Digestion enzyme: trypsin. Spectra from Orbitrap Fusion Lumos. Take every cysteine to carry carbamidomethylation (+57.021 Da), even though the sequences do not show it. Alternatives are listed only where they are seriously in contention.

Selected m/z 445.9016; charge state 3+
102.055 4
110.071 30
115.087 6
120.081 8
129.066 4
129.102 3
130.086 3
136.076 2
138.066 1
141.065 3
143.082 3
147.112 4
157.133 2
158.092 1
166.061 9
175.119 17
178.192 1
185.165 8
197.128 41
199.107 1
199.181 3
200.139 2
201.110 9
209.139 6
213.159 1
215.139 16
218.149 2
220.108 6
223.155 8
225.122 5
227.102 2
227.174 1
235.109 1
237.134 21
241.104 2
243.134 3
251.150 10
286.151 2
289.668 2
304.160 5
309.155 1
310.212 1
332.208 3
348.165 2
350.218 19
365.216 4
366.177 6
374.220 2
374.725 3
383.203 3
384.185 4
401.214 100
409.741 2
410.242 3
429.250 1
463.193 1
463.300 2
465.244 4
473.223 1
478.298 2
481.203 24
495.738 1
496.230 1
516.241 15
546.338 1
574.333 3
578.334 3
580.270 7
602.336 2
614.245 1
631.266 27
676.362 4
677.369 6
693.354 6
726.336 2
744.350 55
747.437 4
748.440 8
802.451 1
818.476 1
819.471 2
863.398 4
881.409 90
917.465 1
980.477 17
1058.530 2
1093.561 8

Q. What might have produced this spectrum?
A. ELLVHLDDPER
Probability: 0.99

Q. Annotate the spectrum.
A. 401.214 = y3+; 881.409 = y7+; 744.350 = y6+; 110.071 = immonium H; 631.266 = y5+; 481.203 = int HLDD; 237.134 = int VH; 350.218 = int LVH; 175.119 = y1+; 980.477 = y8+; 215.139 = a2+; 516.241 = y4+; 251.150 = int HL; 201.110 = y3++; 223.155 = int HL-CO; 1093.561 = y9+; 185.165 = int LV-CO; 366.177 = int HLD; 209.139 = int VH-CO; 304.160 = y2+; 225.122 = b2-H2O+; 384.185 = y3-NH3+; 863.398 = y7-H2O+; 465.244 = int VHLD; 102.055 = a1+; 574.333 = b5-H2O+; 243.134 = b2+; 383.203 = y3-H2O+; 199.181 = int LL-CO; 726.336 = y6-H2O+; 227.102 = int PE; 286.151 = y2-H2O+; 463.300 = int LLVH; 227.174 = int LL; 199.107 = int PE-CO; 802.451 = b7-H2O+; 158.092 = y1-NH3+; 213.159 = int LV; 614.245 = y5-NH3+; 917.465 = b8-H2O+

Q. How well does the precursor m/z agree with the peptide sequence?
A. theoretical_mz=445.9016; error=0.0 ppm.

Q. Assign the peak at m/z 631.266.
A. Ion y5+ is the peak at m/z 631.266: the last 5 residues (DDPER), charge 1+.

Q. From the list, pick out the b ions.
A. b2.